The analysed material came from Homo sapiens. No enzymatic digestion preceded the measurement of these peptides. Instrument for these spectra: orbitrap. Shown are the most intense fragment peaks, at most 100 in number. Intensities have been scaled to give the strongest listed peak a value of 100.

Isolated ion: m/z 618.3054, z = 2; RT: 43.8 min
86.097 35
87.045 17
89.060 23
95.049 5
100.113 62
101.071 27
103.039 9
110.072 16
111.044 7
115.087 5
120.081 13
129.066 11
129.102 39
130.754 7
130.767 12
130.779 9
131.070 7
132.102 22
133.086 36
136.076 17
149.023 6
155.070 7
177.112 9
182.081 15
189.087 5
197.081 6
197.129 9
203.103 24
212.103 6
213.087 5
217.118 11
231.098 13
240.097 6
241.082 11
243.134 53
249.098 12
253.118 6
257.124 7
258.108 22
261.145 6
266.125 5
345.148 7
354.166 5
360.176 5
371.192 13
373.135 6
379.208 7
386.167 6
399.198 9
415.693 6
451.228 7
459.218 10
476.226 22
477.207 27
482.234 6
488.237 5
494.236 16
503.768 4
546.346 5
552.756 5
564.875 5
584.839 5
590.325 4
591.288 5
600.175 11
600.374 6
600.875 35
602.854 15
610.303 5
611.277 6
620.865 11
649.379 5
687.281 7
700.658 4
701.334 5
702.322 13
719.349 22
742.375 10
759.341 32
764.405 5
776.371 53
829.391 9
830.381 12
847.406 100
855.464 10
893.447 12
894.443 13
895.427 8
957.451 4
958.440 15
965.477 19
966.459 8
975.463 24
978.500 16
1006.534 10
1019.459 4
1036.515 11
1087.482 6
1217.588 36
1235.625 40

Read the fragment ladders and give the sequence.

Precursor m/z 618.3054 at 2+ works out to 1234.596 Da neutral mass.

y series (read from the C-terminus; start 19.018, water plus a proton):
y1 132.102: +113.084 = L/I
y2 261.145: +129.043 = E
y? 742.375: +481.230 = an unread stretch
Gap between the last y ion and the whole peptide (MH+): 493.23 = an unread stretch

b-ion series, N-terminus onward, starting at 1.007 (a proton):
b2 266.125: +265.118 = tentatively H + Q, order unknown
b3 379.208: +113.083 = L/I
b4 494.236: +115.028 = D
b5 591.288: +97.052 = P
b6 719.349: +128.061 = Q
b7 776.371: +57.022 = G
b8 847.406: +71.035 = A
b9 975.463: +128.057 = Q
MH+ - H2O - last b ion: 242.13 = tentatively E + L/I, or K + N, order unknown

Together the steps give (265.118 Da)LDPQGAQEL, with each open stretch written as its mass. L is written for L/I.

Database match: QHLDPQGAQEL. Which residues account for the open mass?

265.118: QH, 265.117 by calculation
The whole peptide comes to 1234.594 Da, against 1234.596 measured.

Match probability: 0.99
Fragment ions: 132.102 (y1) | 261.145 (y2) | 742.375 (y7) | 266.125 (b2) | 379.208 (b3) | 494.236 (b4) | 591.288 (b5) | 719.349 (b6) | 360.176 (b6^2) | 776.371 (b7) | 847.406 (b8) | 975.463 (b9) | 488.237 (b9^2) | 552.756 (b10^2) | 243.134 (y2-H2O) | 371.192 (y3-H2O) | 249.098 (b2-NH3) | 476.226 (b4-H2O) | 477.207 (b4-NH3) | 701.334 (b6-H2O) | 702.322 (b6-NH3) | 759.341 (b7-NH3) | 829.391 (b8-H2O) | 830.381 (b8-NH3) | 415.693 (b8-NH3^2) | 957.451 (b9-H2O) | 958.440 (b9-NH3) | 1087.482 (b10-NH3) | 101.071 (a1) | 129.066 (int. GA) | 213.087 (int. DP) | 240.097 (int. QE-H2O) | 257.124 (int. QGA) | 258.108 (int. QE) | 386.167 (int. GAQE) | 482.234 (int. PQGAQ) | 611.277 (int. PQGAQE) | 86.097 (L/I immonium) | 110.072 (H immonium)